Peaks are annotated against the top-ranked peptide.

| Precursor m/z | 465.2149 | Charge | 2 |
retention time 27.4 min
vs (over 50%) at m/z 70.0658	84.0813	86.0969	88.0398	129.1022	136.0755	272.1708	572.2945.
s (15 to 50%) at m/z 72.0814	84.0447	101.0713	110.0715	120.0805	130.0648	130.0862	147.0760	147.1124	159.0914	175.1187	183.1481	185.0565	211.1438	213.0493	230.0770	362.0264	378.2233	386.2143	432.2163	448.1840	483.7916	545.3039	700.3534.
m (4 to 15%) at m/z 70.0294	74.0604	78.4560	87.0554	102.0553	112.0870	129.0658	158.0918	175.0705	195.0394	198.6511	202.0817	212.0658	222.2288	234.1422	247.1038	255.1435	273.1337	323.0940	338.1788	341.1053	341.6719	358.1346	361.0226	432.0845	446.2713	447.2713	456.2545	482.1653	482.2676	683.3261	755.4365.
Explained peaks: imm P 70.0658; imm Q-NH3 84.0447; imm N 87.0554; a1 88.0398; imm Q 101.0713; imm R-NH3 112.0870; y1-NH3 158.0918; imm W 159.0914; y1 175.1187; a2 202.0817; b2-H2O 212.0658; b2-NH3 213.0493; b2 230.0770; y2-NH3 255.1435; y2 272.1708; b3-NH3 341.1053; b3 358.1346; y3 386.2143; y4 572.2945; y5-NH3 683.3261; y5 700.3534
ID: DNQWNPR (confident)
Calculated monoisotopic mass: 928.4151 Da; Explained intensity: 39%; Backbone bonds with an ion: 5 of 6; Precursor neutral mass: 928.415 Da; Stretches of unproven order: D1-N2

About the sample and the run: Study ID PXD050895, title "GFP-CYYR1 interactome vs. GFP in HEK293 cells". Sample species: Homo sapiens. Digestion of the proteins employed trypsin. Instrument: Q Exactive HF-X, HCD.